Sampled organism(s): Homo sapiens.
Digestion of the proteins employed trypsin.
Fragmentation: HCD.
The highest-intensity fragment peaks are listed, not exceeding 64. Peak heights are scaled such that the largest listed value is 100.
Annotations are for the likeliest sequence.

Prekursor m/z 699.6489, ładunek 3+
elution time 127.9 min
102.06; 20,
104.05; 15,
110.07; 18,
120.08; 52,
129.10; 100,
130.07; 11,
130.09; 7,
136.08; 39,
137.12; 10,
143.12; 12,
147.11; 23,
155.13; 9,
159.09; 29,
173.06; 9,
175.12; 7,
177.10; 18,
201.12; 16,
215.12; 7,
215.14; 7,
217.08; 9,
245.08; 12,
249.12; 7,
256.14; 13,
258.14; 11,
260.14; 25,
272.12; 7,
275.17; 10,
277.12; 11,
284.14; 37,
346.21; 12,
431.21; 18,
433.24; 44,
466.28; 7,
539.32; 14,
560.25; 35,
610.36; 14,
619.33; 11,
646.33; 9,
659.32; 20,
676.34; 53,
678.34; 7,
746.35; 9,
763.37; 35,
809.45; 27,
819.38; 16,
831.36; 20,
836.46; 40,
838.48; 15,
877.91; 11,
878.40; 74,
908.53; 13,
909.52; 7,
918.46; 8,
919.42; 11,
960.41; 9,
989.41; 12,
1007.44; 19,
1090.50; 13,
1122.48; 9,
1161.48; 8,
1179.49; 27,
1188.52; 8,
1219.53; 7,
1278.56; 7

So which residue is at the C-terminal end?
Lysine, i.e. K.

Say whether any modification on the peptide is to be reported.
Affirmative: deamidation on N11.

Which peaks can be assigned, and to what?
{"E immonium": 102.06, "M immonium": 104.05, "F immonium": 120.08, "y(1)-H2O": 129.10, "y(1)-NH3": 130.09, "y(1)": 147.11, "W immonium": 159.09, "internal GD": 173.06, "internal DE-CO": 217.08, "internal DE": 245.08, "internal FE-CO": 249.12, "internal PW-CO": 256.14, "y(2)-NH3": 258.14, "b(2)": 260.14, "internal VGD": 272.12, "y(2)": 275.17, "internal FE": 277.12, "internal PW": 284.14, "y(3)": 346.21, "internal PWF": 431.21, "y(4)": 433.24, "internal PWFE": 560.25, "y(5)": 619.33, "y(6)-NH3": 659.32, "y(6)": 676.34, "y(7)-NH3": 746.35, "y(7)": 763.37, "b(6)": 819.38, "y(8)": 878.40, "b(7)": 918.46, "y(16)^2+": 919.42, "y(9)": 1007.44, "b(9)": 1090.50, "y(10)": 1122.48, "y(11)-H2O": 1161.48, "y(11)": 1179.49, "b(10)": 1219.53, "y(12)": 1278.56}

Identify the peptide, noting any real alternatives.
MKPWFEVGDEN(+0.98)SGWSAQK [firm, 99%]

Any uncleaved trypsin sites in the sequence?
Missed cleavages: none.

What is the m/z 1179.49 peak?
m/z 1179.49 corresponds to y(11), i.e. the last 11 residues (GDENSGWSAQK), charge 1+.

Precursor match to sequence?
Theory gives m/z 699.6509; the error is then -2.9 ppm.